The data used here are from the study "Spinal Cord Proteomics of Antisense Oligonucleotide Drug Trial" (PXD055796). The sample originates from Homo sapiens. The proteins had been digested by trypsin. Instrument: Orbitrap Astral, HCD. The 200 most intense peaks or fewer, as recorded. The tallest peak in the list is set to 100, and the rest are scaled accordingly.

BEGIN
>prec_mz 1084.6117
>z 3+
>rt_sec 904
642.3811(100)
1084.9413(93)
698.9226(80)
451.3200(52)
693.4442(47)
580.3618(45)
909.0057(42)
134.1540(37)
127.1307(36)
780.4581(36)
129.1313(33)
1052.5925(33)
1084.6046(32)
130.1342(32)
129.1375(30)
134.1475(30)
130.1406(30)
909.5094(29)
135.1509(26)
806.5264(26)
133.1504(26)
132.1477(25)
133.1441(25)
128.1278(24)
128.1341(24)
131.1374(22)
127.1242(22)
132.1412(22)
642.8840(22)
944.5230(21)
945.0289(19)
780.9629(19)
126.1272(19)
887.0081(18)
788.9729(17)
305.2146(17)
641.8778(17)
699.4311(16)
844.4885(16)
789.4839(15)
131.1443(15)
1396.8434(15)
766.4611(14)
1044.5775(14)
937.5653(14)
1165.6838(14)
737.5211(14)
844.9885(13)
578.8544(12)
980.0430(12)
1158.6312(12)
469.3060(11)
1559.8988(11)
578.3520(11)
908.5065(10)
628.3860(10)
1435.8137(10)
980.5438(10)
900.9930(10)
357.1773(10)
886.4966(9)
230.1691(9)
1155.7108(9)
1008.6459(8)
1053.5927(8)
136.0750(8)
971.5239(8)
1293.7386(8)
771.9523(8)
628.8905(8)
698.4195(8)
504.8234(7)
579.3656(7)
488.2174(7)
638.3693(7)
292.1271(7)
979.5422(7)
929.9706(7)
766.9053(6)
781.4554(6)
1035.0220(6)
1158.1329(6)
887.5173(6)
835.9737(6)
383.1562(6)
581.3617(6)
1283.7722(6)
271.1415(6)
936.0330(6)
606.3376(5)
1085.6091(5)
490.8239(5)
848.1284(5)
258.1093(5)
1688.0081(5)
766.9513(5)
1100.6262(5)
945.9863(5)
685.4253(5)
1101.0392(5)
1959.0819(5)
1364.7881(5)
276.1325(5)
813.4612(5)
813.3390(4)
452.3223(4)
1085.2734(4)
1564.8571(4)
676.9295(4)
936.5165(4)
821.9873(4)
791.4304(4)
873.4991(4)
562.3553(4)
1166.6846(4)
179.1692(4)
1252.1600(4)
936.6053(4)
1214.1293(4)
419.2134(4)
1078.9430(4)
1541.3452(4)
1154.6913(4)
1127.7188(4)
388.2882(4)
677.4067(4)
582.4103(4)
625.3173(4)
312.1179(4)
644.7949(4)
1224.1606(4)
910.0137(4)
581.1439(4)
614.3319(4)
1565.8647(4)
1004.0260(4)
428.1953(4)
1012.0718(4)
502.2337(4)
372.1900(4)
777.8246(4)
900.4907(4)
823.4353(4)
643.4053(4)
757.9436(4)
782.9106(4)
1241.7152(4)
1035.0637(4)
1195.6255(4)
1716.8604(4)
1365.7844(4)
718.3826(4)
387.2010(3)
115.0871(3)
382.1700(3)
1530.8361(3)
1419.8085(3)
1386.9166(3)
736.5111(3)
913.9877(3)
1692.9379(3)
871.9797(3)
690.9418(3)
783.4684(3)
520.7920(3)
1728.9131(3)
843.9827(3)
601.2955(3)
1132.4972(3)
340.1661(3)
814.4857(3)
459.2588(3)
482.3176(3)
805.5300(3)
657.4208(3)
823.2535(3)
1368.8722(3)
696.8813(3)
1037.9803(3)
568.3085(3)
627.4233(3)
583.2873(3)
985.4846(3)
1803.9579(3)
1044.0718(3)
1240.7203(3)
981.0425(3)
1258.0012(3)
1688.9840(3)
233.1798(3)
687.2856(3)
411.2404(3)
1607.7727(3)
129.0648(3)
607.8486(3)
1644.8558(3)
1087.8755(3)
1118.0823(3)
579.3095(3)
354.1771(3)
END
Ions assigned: 451.3200 [y1 +K(tmtpro)], 580.3618 [y2 +E], 693.4442 [y3 +L], 806.5264 [y4 +L], 937.5653 [y5 +M], 1052.5925 [y6 +D], 1165.6838 [y7 +L], 1293.7386 [y8 +Q], 1364.7881 [y9 +A], 1435.8137 [y10 +A], 1564.8571 [y11 +E], 1692.9379 [y12 +Q], 737.5211 [b1 +(tmtpro)-K(tmtpro)], 469.3060 [b3++ +AE], 1008.6459 [b4 +A], 504.8234 [b4++], 1155.7108 [b5 +F], 578.3520 [b5++], 1283.7722 [b6 +Q], 642.3811 [b6++], 1396.8434 [b7 +L], 698.9226 [b7++], 1559.8988 [b8 +Y], 780.4581 [b8++], 844.4885 [b9++ +Q], 909.0057 [b10++ +E], 944.5230 [b11++ +A], 1959.0819 [b12 +A], 980.0430 [b12++], 1044.0718 [b13++ +Q], 1100.6262 [b14++ +L], 1158.1329 [b15++ +D], 562.3553 [y2-H2O], 638.3693 [y8-H2O++], 1214.1293 [y18-NH3++], 771.9523 [b8-NH3++], 835.9737 [b9-NH3++], 900.4907 [b10-NH3++], 971.5239 [b12-NH3++], 1035.0637 [b13-H2O++], 1078.9430 [prec-NH3+++], 1084.6046 [prec+++], 258.1093 [QE internal], 271.1415 [AAQ internal], 276.1325 [FQ internal], 292.1271 [YQ internal], 357.1773 [QLD internal], 488.2174 [QLDM internal], 136.0750 [Y immonium], 305.2146 [whole tag], 126.1272 [reporter ion], 127.1242 [reporter ion], 127.1307 [reporter ion], 128.1278 [reporter ion], 128.1341 [reporter ion], 129.1313 [reporter ion], 129.1375 [reporter ion], 130.1342 [reporter ion], 130.1406 [reporter ion], 131.1374 [reporter ion], 131.1443 [reporter ion], 132.1412 [reporter ion], 132.1477 [reporter ion], 133.1441 [reporter ion], 133.1504 [reporter ion], 134.1475 [reporter ion], 134.1540 [reporter ion], 135.1509 [reporter ion], 452.3223 [y1 M+1], 578.8544 [b5++ M+1], 581.3617 [y2 M+1], 642.8840 [b6++ M+1], 780.9629 [b8++ M+1], 844.9885 [b9++ M+1], 909.5094 [b10++ M+1], 910.0137 [b10++ M+2], 945.0289 [b11++ M+1], 980.5438 [b12++ M+1], 981.0425 [b12++ M+2], 1053.5927 [y6 M+1], 1084.9413 [prec+++ M+1], 1085.2734 [prec+++ M+2], 1085.6091 [prec+++ M+3], 1158.6312 [b15++ M+1], 1166.6846 [y7 M+1], 1365.7844 [y9 M+1], 1565.8647 [y11 M+1]
Proposed sequence: (tmtpro)-K(tmtpro)AEAFQLYQEAAQLDMLLEK(tmtpro) (99%)
Mods: a TMTpro tag on the N-terminus, a TMTpro tag on K1 and a TMTpro tag on K20
Share of listed intensity explained: 74%
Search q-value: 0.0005
Protein: Flotillin-1 (FLOT1, O75955)
Residues the ladder does not order: A2-E3